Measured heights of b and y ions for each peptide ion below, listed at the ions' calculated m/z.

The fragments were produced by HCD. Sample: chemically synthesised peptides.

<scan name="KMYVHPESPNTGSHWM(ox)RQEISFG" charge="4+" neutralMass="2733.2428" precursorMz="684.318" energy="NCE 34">
<m_z>104.0514 212.1067 223.1077 260.1427 310.1397 330.1703 423.2061 436.2047 443.2180 486.7340 522.2745 522.5770 535.2604 592.2819 653.8035 659.3334 671.3165 680.3250 685.6490 692.6462 725.8303 728.3351 738.3325 771.3494 783.3619 836.4261 881.9019 885.4287 925.4180 983.4615 1038.4656 1169.5408</m_z>
<relInt>7 17 100 7 17 12 10 2 12 7 29 5 5 7 5 86 17 17 5 10 5 5 7 24 5 10 14 7 14 10 17 7</relInt>
<ann>"imm(M)" "b3++" "y2" "b2" "y3" "b5++" "b3" "y10+++" "b7++" "b8++" "b4" "b14+++" "b9++" "b10++" "y10++" "b5" "b12++" "y6" "b17+++" "y18+++" "y12++" "b18+++" "y19+++" "b19+++" "b14++" "y7" "y15++" "b7" "y16++" "y8" "y18++" "y9"</ann>
</scan>

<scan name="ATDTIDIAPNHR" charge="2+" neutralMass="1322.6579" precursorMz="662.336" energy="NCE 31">
<m_z>173.0921 175.1190 288.1190 312.1779 354.2010 389.1667 411.7145 426.2208 468.2565 523.2736 576.2938 594.3107 707.3947 730.3618 822.4217 935.5057 1036.5535 1151.5803</m_z>
<relInt>9 34 6 6 2 13 4 2 6 72 4 77 47 4 100 26 6 6</relInt>
<ann>"b2" "y1" "b3" "y2" "y6++" "b4" "y7++" "y3" "y8++" "y4" "y10++" "y5" "y6" "b7" "y7" "y8" "y9" "y10"</ann>
</scan>

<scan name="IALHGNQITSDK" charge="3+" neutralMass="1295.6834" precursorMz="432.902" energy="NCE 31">
<m_z>147.1128 185.1284 225.6134 262.1397 303.6715 349.1718 367.7008 424.2429 435.2714 450.2195 500.2463 556.7884 563.3035 575.7962 592.3069 606.3358 734.3944 805.4050 847.4785 862.4265 999.4854</m_z>
<relInt>55 14 3 32 4 35 8 7 6 100 86 13 22 2 42 13 37 4 1 32 7</relInt>
<ann>"y1" "b2" "y4++" "y2" "b6++" "y3" "b7++" "b8++" "b4" "y4" "y9++" "y10++" "y5" "b11++" "y11++" "b6" "b7" "y7" "b8" "y8" "y9"</ann>
</scan>

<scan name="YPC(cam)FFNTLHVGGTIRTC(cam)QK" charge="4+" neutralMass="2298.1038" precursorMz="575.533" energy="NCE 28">
<m_z>147.1128 261.1234 419.5558 421.1540 510.7664 528.9473 560.3006 577.9702 590.7659 626.9930 628.8300 640.3000 675.6538 680.3365 685.3721 692.3508 712.6874 718.3400 735.8959 792.9174 829.3338 866.4516 930.3815 939.9858 1020.0011 1020.5255 1119.5939</m_z>
<relInt>15 21 50 5 61 3 63 29 18 34 100 5 3 82 23 3 73 10 16 23 3 32 8 18 3 23 3</relInt>
<ann>"y1" "b2" "y11+++" "b3" "y9++" "y14+++" "y10++" "y15+++" "b9++" "y16+++" "y11++" "b10++" "b17+++" "y17+++" "y12++" "y5" "y18+++" "b18+++" "y13++" "y14++" "b6" "y15++" "b7" "y16++" "y17++" "y9" "y10"</ann>
</scan>

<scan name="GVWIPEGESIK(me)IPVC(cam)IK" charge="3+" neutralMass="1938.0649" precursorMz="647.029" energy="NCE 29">
<m_z>147.1128 157.0972 260.1969 343.1765 420.2275 456.2605 616.3487 629.3654 693.8867 729.4327 742.4131 798.9551 871.5434 891.9948</m_z>
<relInt>2 3 2 21 2 3 4 5 2 1 100 12 1 5</relInt>
<ann>"y1" "b2" "y2" "b3" "y3" "b4" "y5" "y11++" "y12++" "y6" "y13++" "y14++" "y7" "y15++"</ann>
</scan>

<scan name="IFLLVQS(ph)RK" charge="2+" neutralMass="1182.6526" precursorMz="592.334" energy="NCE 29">
<m_z>147.1128 261.1598 374.2438 462.2573 535.7916 697.3393 810.4233 923.5074</m_z>
<relInt>16 100 54 10 9 11 12 16</relInt>
<ann>"y1" "b2" "b3" "y7++" "y8++" "y5" "y6" "y7"</ann>
</scan>

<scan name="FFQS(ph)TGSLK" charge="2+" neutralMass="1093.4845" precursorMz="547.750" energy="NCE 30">
<m_z>147.1128 260.1969 295.1441 400.6811 404.2504 474.2153 505.2980 672.2964 800.3550 947.4234</m_z>
<relInt>100 26 66 16 25 54 38 42 31 32</relInt>
<ann>"y1" "y2" "b2" "y7++" "y4" "y8++" "y5" "y6" "y7" "y8"</ann>
</scan>

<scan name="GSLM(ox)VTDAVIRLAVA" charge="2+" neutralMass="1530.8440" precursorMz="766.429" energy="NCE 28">
<m_z>189.1234 258.1448 405.1802 504.2487 529.3456 580.3106 605.2963 636.8527 642.4297 672.3712 721.9054 741.4981 791.3604 812.5353 890.4288 927.5622 1003.5129 1028.6099 1127.6783 1159.6140 1274.7137 1343.7351</m_z>
<relInt>25 11 40 24 34 54 9 30 35 43 16 13 11 24 10 40 9 100 46 9 9 21</relInt>
<ann>"y2" "b3" "b4" "b5" "y5" "b11++" "b6" "b12++" "y6" "b13++" "b14++" "y7" "b8" "y8" "b9" "y9" "b10" "y10" "y11" "b11" "y12" "b13"</ann>
</scan>

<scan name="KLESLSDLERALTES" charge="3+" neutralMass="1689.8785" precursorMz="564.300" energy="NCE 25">
<m_z>106.0499 235.0925 242.1863 336.1401 371.2289 443.7477 508.2690 571.3450 586.3195 621.8381 658.3770 676.3624 678.3801 728.9039 773.4039 793.4252 805.4050 886.4880 1015.5306</m_z>
<relInt>34 7 1 12 2 1 2 4 6 14 2 2 70 57 12 100 5 2 1</relInt>
<ann>"y1" "y2" "b2" "y3" "b3" "b8++" "b9++" "b5" "b10++" "b11++" "b6" "y6" "b12++" "b13++" "b7" "b14++" "y7" "b8" "b9"</ann>
</scan>

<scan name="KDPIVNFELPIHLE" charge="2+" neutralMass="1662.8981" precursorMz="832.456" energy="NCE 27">
<m_z>244.1292 261.1445 398.2034 454.2660 553.3344 608.3402 702.3877 710.8954 721.4243 758.9297 768.4089 814.4457 850.4669 943.4883 997.5353 1056.5724 1111.5782 1210.6466 1266.7092 1420.7834</m_z>
<relInt>32 5 58 16 21 63 100 63 16 47 5 11 11 11 16 32 32 21 32 11</relInt>
<ann>"b2" "y2" "y3" "b4" "b5" "y5" "b12++" "y12++" "y6" "b13++" "y13++" "b7" "y7" "b8" "y8" "b9" "y9" "y10" "b11" "y12"</ann>
</scan>

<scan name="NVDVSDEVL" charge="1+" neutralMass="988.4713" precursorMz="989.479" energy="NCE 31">
<m_z>132.1019 214.1186 329.1456 428.2140 515.2460 630.2729 759.3156 858.3840</m_z>
<relInt>2 67 100 27 6 11 21 5</relInt>
<ann>"y1" "b2" "b3" "b4" "b5" "b6" "b7" "b8"</ann>
</scan>

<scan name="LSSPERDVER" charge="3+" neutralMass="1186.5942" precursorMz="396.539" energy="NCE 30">
<m_z>175.1190 201.1234 337.6826 402.2039 403.2299 442.7273 450.7303 494.2463 518.2569 537.7623</m_z>
<relInt>13 5 6 2 6 4 19 42 2 100</relInt>
<ann>"y1" "b2" "y5++" "y6++" "y3" "b8++" "y7++" "y8++" "y4" "y9++"</ann>
</scan>